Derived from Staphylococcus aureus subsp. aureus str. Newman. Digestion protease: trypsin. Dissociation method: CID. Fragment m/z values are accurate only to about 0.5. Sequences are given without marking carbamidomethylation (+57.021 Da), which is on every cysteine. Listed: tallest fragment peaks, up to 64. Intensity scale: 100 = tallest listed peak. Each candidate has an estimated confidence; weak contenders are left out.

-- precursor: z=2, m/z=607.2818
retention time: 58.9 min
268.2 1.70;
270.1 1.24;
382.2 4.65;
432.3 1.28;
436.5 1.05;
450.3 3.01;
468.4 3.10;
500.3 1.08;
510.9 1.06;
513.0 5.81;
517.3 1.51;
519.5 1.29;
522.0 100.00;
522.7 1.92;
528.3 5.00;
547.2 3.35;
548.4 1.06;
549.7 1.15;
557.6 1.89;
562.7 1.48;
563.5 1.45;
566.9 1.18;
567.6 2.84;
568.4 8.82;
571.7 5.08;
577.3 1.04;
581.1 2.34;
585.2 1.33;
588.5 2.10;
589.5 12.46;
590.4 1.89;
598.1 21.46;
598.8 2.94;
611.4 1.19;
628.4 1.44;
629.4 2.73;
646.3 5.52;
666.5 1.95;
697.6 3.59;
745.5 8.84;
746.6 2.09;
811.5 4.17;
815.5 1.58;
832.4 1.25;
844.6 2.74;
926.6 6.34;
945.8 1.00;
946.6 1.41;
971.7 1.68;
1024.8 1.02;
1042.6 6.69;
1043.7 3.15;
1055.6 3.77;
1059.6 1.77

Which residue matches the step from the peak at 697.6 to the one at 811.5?
The observed gap, 113.9, agrees with the residue mass of asparagine (N), 114.0.

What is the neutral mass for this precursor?
Computed: 1212.549 Da. Method: (m/z − 1.00728) × 2.

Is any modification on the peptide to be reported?
Yes, the peptide carries a heavy SILAC label on K10.

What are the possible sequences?
1. ASEDNEWNLK(+8.01) (prob. 99%)

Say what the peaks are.
382.2	y3
528.3	y8²⁺
568.4	y4
598.1	p-H2O²⁺
629.4	b6-NH3
646.3	b6
697.6	y5
811.5	y6
926.6	y7
1042.6	b9-NH3
1043.7	b9-NH3 isotope
1055.6	y8

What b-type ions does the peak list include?
b6.

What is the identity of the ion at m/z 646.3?
Assignment for m/z 646.3: b6, i.e. the first 6 residues (ASEDNE), charge 1+.

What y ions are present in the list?
y3, y4, y5, y6, y7 and y8.